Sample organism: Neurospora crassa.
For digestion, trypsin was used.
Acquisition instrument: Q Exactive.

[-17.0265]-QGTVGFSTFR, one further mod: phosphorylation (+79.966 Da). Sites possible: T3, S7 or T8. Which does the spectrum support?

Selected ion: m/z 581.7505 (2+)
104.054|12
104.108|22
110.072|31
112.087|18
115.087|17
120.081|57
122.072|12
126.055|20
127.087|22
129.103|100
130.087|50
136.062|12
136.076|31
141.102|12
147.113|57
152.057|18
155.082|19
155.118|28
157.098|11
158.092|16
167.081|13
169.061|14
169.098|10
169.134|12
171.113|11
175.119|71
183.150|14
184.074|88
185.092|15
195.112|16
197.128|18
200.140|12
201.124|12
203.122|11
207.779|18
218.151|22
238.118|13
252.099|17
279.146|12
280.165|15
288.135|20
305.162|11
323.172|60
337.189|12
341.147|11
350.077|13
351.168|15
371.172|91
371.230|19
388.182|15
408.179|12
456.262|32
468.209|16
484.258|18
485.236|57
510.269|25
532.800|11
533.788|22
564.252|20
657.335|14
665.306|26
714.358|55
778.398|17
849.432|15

The peptide is [-17.0265]-QGT[+79.9663]VGFSTFR; the site is T3. Agreement with y4+ at 510.269, y5+ at 657.335 and y6+ at 714.358 is found for T3 but not for S7. On the basis of y4+ at 510.269, y5+ at 657.335 and y6+ at 714.358, the site that fits is T3, not T8.

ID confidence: almost certain
Fragment assignments:
175.119 y1+
510.269 y4+
657.335 y5+
714.358 y6+
169.061 b2+
350.077 b3+
158.092 y1-NH3+
305.162 y2-NH3+
252.099 b3-H3PO4+
351.168 b4-H3PO4+
112.087 imm. R-NH3
120.081 imm. F